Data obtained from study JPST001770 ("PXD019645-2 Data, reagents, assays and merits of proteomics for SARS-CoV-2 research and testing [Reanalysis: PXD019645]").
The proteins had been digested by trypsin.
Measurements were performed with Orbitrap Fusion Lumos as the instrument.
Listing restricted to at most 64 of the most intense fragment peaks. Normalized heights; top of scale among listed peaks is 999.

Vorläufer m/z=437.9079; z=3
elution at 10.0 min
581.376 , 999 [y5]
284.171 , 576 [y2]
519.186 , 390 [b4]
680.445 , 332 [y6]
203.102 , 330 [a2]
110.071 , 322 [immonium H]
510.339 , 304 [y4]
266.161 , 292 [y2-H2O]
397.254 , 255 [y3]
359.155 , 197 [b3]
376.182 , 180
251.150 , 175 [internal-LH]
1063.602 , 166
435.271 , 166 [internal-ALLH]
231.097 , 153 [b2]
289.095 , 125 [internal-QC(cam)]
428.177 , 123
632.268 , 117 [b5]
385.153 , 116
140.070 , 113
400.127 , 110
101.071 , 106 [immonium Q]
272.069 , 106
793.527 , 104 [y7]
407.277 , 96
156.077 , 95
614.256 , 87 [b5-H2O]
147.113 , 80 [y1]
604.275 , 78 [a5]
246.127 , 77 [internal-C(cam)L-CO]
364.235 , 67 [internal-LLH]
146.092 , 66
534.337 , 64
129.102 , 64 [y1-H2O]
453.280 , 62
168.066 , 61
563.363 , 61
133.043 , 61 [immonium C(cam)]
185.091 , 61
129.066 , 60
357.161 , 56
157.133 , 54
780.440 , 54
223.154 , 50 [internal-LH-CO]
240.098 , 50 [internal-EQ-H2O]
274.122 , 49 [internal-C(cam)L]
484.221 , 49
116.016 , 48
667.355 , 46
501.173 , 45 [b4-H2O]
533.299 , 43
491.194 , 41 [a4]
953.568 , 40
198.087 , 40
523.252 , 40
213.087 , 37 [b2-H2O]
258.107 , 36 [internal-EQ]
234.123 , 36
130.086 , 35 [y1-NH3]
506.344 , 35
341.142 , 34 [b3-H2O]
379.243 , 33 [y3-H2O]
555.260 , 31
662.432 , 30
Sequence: TEQC(cam)LVALLHK
Confidence: 0.99
PTMs: carbamidomethylation on C4
Formula: C57H98N16O17S
Intensity explained: 73%
Neutral mass: 1310.702 Da
Order not fixed by the main ion series: T1-E2